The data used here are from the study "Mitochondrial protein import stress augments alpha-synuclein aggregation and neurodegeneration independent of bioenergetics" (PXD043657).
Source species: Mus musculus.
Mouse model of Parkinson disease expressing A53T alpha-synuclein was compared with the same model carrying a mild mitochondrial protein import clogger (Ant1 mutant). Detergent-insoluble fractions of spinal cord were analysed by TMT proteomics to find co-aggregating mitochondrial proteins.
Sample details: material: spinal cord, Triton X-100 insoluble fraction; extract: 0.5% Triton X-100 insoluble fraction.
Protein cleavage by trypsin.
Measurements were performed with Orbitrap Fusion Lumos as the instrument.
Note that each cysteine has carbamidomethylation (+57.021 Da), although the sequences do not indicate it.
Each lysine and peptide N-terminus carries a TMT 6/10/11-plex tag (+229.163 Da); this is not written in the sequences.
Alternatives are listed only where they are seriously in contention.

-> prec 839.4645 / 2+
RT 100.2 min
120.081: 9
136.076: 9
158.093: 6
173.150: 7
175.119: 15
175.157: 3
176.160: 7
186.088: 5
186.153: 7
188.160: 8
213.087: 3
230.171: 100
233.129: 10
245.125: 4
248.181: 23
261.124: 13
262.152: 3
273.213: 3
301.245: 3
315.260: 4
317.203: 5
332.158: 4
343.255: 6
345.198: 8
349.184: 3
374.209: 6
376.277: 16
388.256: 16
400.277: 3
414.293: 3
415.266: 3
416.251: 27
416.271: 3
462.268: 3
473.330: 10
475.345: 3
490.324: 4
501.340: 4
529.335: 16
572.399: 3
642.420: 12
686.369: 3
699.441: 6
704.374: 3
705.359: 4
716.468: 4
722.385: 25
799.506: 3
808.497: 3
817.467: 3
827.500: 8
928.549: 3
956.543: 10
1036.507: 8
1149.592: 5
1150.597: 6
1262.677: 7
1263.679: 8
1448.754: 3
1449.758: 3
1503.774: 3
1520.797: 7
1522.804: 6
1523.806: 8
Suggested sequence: WLLGQEPYLSSR (99%)
Explained intensity: 60%; Cleavages seen: 10 of 11; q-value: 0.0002; Organism: Mus musculus; Precursor neutral mass: 1676.914 Da
Labelled peaks: 175.12 = y1 +R, 262.15 = y2 +S, 349.18 = y3 +S, 462.27 = y4 +L, 722.39 = y6 +PY, 1036.51 = y9 +GQE, 1149.59 = y10 +L, 1262.68 = y11 +L, 416.25 = b1 +W, 529.34 = b2 +L, 642.42 = b3 +L, 699.44 = b4 +G, 827.50 = b5 +Q, 956.54 = b6 +E, 158.09 = y1-NH3, 245.13 = y2-NH3, 332.16 = y3-NH3, 704.37 = y6-H2O, 705.36 = y6-NH3, 388.26 = a1, 501.34 = a2, 799.51 = a5, 928.55 = a6, 374.21 = int(PYL), 136.08 = imm Y, 230.17 = intact tag, 1150.60 = y10 isotope, 1263.68 = y11 isotope